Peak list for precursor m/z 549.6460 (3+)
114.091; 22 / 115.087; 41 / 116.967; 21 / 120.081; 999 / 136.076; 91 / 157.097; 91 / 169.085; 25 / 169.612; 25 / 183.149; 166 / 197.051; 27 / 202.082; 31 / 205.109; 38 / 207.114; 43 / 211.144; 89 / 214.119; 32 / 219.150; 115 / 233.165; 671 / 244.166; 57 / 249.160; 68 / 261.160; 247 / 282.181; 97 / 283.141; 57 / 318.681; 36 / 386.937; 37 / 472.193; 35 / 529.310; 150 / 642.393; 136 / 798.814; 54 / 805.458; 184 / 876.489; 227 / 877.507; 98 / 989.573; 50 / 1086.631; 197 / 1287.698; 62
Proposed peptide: IFVGGSPLAYIERPK (near certain, 99%)
Theoretical neutral mass: 1645.9192 Da
Source protein: Phycobiliprotein ApcE (apcE, P28035)
Residues: 75-89
Observed mass: 1645.916 Da
Order taken from the database: I1-F2, G4-S6, E12-R13, P14-K15
Fragment annotation:
114.091; 22 "unassigned" / 115.087; 41 "unassigned" / 116.967; 21 "unassigned" / 120.081; 999 "imm(F)" / 136.076; 91 "imm(Y)" / 157.097; 91 "internal VG" / 169.085; 25 "unassigned" / 169.612; 25 "unassigned" / 183.149; 166 "internal PL-CO" / 197.051; 27 "unassigned" / 202.082; 31 "internal GGS" / 205.109; 38 "unassigned" / 207.114; 43 "unassigned" / 211.144; 89 "internal PL" / 214.119; 32 "internal VGG" / 219.150; 115 "unassigned" / 233.165; 671 "a2" / 244.166; 57 "y2" / 249.160; 68 "unassigned" / 261.160; 247 "b2" / 282.181; 97 "internal PLA" / 283.141; 57 "unassigned" / 318.681; 36 "unassigned" / 386.937; 37 "unassigned" / 472.193; 35 "unassigned" / 529.310; 150 "y4" / 642.393; 136 "y5" / 798.814; 54 "unassigned" / 805.458; 184 "y6" / 876.489; 227 "y7" / 877.507; 98 "unassigned" / 989.573; 50 "y8" / 1086.631; 197 "y9" / 1287.698; 62 "y12"

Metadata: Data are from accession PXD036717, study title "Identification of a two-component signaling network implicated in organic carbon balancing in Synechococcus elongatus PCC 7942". organism=Synechococcus elongatus PCC 7942 = FACHB-805. Recorded for this sample: strain: PCC 7942; material: cells; genotype: sucrose export strain (CscB-SPS); extract: streptavidin-enriched biotinylated proteins; comparison: ManS-APEX2 bait versus parent strain without fusion. Proteins were proteolysed with trypsin. Run on Q Exactive. The software merged each recognised isotope cluster into one peak at charge 1.